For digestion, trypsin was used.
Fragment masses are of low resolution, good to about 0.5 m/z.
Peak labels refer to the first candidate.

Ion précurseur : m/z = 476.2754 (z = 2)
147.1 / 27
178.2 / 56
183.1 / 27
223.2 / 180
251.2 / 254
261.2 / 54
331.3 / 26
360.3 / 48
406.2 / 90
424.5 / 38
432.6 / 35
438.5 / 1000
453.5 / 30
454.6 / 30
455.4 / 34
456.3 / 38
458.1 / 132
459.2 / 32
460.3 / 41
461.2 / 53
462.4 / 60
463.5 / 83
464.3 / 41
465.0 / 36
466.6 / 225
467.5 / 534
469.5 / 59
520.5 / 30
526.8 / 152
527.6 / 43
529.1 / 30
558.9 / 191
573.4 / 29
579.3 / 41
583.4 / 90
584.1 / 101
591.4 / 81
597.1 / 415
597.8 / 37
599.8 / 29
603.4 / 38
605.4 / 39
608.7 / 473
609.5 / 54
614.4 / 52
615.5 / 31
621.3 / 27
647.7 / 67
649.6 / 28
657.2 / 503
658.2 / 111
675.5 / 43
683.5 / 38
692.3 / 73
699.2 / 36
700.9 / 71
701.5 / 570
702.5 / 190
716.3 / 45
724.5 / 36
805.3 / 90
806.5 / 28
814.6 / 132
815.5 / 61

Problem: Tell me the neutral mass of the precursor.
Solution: Applying (m/z − 1.00728) × 2 yields 950.536 Da.

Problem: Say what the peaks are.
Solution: y1 (147.1), y3 (331.3), y5 (614.4), y6 (701.5), y7 (814.6), b2 (251.2), b5 (621.3), y6-H2O (683.5), b5-H2O (603.4), a2 (223.2), parent-H2O²⁺ (467.5), y6 isotope (702.5), y7 isotope (815.5)

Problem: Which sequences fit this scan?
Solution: HISPWALK - high, 98%

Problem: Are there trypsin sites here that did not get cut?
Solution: The peptide contains none.

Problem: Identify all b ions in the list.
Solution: b2 and b5.

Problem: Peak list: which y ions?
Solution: y1, y3, y5, y6 and y7.

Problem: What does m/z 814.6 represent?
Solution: The peak at m/z 814.6 is y7: the last 7 residues (ISPWALK), charge 1+.